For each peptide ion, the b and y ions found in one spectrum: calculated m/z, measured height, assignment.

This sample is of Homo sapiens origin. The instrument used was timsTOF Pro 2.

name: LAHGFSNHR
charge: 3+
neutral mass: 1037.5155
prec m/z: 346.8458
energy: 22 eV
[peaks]
* [854.402, 318] (y7)
* [727.352, 307] (b7)
* [717.343, 1000] (y6)
* [660.321, 339] (y5)
* [613.309, 479] (b6)
* [513.253, 542] (y4)
* [463.223, 281] (y8²⁺)
* [427.704, 318] (y7²⁺)
* [426.221, 365] (y3)
* [359.175, 667] (y6²⁺)
* [330.664, 594] (y5²⁺)
* [312.178, 490] (y2)
* [257.130, 588] (y4²⁺)
//

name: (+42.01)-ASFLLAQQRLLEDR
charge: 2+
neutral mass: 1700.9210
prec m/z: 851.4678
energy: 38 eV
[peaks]
* [1170.663, 275] (b10)
* [1128.612, 350] (y9)
* [1057.579, 250] (b9)
* [1057.575, 400] (y8)
* [929.516, 425] (y7)
* [801.458, 438] (y6)
* [645.361, 262] (b6)
* [645.357, 600] (y5)
* [574.324, 400] (b5)
* [532.273, 1000] (y4)
//

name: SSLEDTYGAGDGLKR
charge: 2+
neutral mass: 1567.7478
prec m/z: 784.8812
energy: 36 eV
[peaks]
* [1394.643, 404] (b14)
* [1096.443, 830] (b11)
* [1037.537, 117] (y10)
* [936.490, 128] (y9)
* [773.426, 447] (y8)
* [716.405, 1000] (y7)
* [645.368, 511] (y6)
* [633.273, 415] (b6)
* [532.225, 479] (b5)
* [473.319, 638] (y4)
* [417.198, 638] (b4)
//

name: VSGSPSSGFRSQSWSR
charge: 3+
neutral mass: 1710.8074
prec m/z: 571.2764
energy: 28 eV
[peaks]
* [806.877, 856] (y15²⁺)
* [769.355, 280] (b15²⁺)
* [763.361, 1000] (y14²⁺)
* [750.353, 530] (y6)
* [734.850, 545] (y13²⁺)
* [691.334, 530] (y12²⁺)
* [642.808, 659] (y11²⁺)
* [599.292, 788] (y10²⁺)
* [332.164, 189] (y5²⁺)
* [331.161, 439] (b4)
//

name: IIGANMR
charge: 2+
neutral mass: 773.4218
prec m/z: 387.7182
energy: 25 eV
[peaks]
* [661.345, 175] (y6)
* [548.261, 1000] (y5)
* [491.239, 102] (y4)
* [420.202, 34] (y3)
* [306.159, 40] (y2)
* [284.197, 35] (b3)
* [227.175, 39] (b2)
//

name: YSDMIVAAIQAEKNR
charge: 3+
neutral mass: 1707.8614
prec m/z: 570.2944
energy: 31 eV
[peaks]
* [1212.706, 126] (y11)
* [1099.622, 175] (y10)
* [1000.553, 825] (y9)
* [964.481, 122] (b9)
* [929.516, 511] (y8)
* [858.479, 404] (y7)
* [851.397, 114] (b8)
* [780.360, 131] (b7)
* [773.406, 1000] (y14²⁺)
* [745.395, 710] (y6)
* [729.890, 253] (y13²⁺)
* [709.323, 124] (b6)
* [672.377, 465] (y12²⁺)
* [617.337, 874] (y5)
* [610.254, 90] (b5)
* [606.857, 676] (y11²⁺)
* [550.315, 708] (y10²⁺)
* [546.299, 221] (y4)
* [500.780, 416] (y9²⁺)
* [497.170, 185] (b4)
* [465.262, 85] (y8²⁺)
* [429.743, 124] (y7²⁺)
* [417.257, 83] (y3)
* [373.201, 219] (y6²⁺)
* [366.130, 241] (b3)
* [289.162, 129] (y2)
* [251.103, 168] (b2)
//